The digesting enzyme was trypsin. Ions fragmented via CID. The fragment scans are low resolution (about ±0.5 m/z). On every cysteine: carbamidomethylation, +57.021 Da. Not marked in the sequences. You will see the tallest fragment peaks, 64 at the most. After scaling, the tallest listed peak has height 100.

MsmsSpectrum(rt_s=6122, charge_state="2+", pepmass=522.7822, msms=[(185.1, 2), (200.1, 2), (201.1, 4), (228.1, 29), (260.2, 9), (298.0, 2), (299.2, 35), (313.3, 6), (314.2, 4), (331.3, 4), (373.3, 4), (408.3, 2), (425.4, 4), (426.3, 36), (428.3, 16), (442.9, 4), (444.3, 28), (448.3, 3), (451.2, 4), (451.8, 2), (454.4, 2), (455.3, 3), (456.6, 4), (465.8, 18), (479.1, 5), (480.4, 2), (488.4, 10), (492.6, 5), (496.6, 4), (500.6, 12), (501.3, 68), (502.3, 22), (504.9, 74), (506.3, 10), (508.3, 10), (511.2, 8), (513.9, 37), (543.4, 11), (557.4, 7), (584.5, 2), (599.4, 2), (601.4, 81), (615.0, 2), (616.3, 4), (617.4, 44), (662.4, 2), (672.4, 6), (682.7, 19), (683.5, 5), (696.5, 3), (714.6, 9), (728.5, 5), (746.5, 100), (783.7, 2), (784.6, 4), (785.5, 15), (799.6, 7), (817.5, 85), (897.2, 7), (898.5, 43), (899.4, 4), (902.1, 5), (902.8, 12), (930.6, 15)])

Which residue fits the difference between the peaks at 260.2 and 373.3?
The residue matching the gap of 113.1 is leucine or isoleucine (L/I), residue mass 113.1.

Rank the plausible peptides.
[+43.0058]-ALAEEDLLK (confidence 85%)

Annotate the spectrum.
a2: 200.1
b2: 228.1
y2: 260.2
b3: 299.2
y3: 373.3
b4: 428.3
y8^2: 465.8
y4: 488.4
precursor-H2O^2: 513.9
b5: 557.4
y5-H2O: 599.4
y5: 617.4
b6: 672.4
y6-H2O: 728.5
y6: 746.5
b7: 785.5
y7-H2O: 799.6
y7: 817.5
b8: 898.5
b8 isotope: 899.4
y8: 930.6

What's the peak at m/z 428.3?
m/z 428.3 represents b4, namely the first 4 residues (ALAE), charge 1+.

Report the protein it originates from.
Polyribonucleotide nucleotidyltransferase (pnp, P50849), residues 248 to 256.